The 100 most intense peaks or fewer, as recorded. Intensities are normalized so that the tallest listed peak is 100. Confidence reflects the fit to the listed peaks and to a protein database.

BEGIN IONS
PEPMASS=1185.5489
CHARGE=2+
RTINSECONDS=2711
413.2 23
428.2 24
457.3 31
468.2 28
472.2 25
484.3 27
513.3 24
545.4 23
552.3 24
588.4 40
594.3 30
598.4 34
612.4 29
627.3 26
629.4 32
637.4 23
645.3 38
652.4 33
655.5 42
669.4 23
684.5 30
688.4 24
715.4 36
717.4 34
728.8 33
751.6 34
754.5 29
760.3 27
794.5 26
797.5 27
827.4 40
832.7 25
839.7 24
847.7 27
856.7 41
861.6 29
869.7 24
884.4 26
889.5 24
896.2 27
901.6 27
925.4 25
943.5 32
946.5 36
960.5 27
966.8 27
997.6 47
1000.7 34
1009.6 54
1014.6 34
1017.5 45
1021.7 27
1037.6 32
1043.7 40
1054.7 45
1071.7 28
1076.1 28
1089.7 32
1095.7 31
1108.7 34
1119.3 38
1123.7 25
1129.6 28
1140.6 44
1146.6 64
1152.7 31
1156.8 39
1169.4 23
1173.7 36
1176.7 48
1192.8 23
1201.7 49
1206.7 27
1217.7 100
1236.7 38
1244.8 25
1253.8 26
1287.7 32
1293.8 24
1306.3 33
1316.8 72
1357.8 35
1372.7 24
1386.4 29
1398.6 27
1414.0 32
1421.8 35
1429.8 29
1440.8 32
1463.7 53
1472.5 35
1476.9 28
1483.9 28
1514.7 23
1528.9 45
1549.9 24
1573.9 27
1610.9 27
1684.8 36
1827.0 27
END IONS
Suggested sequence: DLADETDFFVAEANLMQDIGR [99%]
Modifications: none; Elemental formula: C102H156N26O37S; Intensity explained: 21%; Cleavages seen: 11 of 20; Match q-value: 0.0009; Observed mass: 2369.083 Da; Stretches of unproven order: D1-L2, A3-E5, N14-M16, Q17-R21
Assignments: [(588.4, "y5"), (627.3, "b6-H2O"), (645.3, "b6"), (760.3, "b7"), (889.5, "b8-H2O"), (946.5, "y8"), (1017.5, "y9"), (1071.7, "y19++"), (1129.6, "y10-NH3"), (1146.6, "y10"), (1176.7, "p-H2O++"), (1217.7, "y11"), (1316.8, "y12"), (1463.7, "y13"), (1610.9, "y14"), (1827.0, "y16")]

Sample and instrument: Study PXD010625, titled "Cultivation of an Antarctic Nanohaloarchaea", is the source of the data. The study cultivates the Antarctic nanohaloarchaeon Candidatus Nanohaloarchaeum antarcticus and shows it depends on the haloarchaeal host Halorubrum lacusprofundi. Proteomics of an enrichment co-culture rich in the nanohaloarchaeon assessed its metabolic pathways and the very large SPEARE protein. Protein from one culture was separated by gel electrophoresis into molecular-weight slices, and each slice was analysed. Conditions of this sample: run type: fraction series; organism: Candidatus Nanohaloarchaeum antarcticus with Halorubrum lacusprofundi (enrichment co-culture); material: cells (whole cell protein extract); extract: SDS-PAGE gel slice, in-gel trypsin digest; fraction: gel slice below 52 kDa. Proteins were digested with trypsin. The instrument in this experiment was Orbitrap Fusion Lumos. MS2 resolution: low (0.5 m/z tolerance).